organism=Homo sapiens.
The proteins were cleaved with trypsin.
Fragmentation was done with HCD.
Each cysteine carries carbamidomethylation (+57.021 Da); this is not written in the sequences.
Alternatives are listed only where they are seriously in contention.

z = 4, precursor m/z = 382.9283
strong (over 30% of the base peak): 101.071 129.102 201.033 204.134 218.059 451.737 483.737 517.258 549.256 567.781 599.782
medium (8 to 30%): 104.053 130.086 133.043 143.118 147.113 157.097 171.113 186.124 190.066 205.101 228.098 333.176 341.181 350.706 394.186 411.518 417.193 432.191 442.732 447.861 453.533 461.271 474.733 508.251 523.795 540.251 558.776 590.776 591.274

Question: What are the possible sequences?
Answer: LGCTMSM[Oxidation]RDKEGK
Match probability: 0.98

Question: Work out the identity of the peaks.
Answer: 147.113: y1; 204.134: y2; 333.176: y3; 461.271: y4; 483.737: y8 2+; 549.256: y9 2+; 599.782: y10 2+; 453.533: y11 3+; 171.113: b2; 432.191: b4; 129.102: y1-H2O; 130.086: y1-NH3; 186.124: y2-H2O; 451.737: y8-CH4SO 2+; 474.733: y8-H2O 2+; 517.258: y9-CH4SO 2+; 540.251: y9-H2O 2+; 567.781: y10-CH4SO 2+; 590.776: y10-H2O 2+; 143.118: a2; 190.066: int(GC-CO); 218.059: int(GC); 104.053: Imm-M; 133.043: Imm-C(cam); 591.274: y10-H2O 2+ isotope

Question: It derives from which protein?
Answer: Glutamyl-tRNA(Gln) amidotransferase subunit B, mitochondrial (GATB, O75879), residues 320 to 332.

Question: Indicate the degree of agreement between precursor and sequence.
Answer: The calculated m/z comes out at 382.9284, for an error of -0.2 ppm.